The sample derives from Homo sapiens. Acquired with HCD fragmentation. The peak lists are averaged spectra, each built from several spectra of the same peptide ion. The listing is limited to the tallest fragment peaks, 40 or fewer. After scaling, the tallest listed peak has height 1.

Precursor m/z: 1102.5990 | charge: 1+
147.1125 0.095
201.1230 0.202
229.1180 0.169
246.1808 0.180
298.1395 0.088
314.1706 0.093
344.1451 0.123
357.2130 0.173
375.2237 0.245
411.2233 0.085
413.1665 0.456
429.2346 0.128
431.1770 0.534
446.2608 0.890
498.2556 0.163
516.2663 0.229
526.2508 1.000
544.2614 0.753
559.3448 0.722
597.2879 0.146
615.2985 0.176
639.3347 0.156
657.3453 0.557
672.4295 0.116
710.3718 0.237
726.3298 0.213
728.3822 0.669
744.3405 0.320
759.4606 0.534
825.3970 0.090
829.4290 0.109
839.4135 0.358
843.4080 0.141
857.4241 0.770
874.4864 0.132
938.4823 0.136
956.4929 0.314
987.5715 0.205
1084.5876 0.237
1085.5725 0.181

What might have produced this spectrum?
DLDSIIAEVK [99%]

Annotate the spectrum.
- y1+, 147.11
- a2+, 201.12
- b2+, 229.12
- y2+, 246.18
- internal IAE, 314.17
- b3+, 344.15
- y3-H2O+, 357.21
- y3+, 375.22
- internal LDSI, 429.23
- b4+, 431.18
- y4+, 446.26
- a5+, 516.27
- b5-H2O+, 526.25
- b5+, 544.26
- y5+, 559.34
- b6-H2O+, 639.33
- b6+, 657.35
- y6+, 672.43
- b7-H2O+, 710.37
- b7+, 728.38
- y7+, 759.46
- a8+, 829.43
- b8-H2O+, 839.41
- b8+, 857.42
- y8+, 874.49
- b9-H2O+, 938.48
- b9+, 956.49
- y9+, 987.57
- parent-H2O+, 1084.59
- parent-NH3+, 1085.57

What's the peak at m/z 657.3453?
That peak, m/z 657.3453, is b6+: the first 6 residues (DLDSII), charge 1+.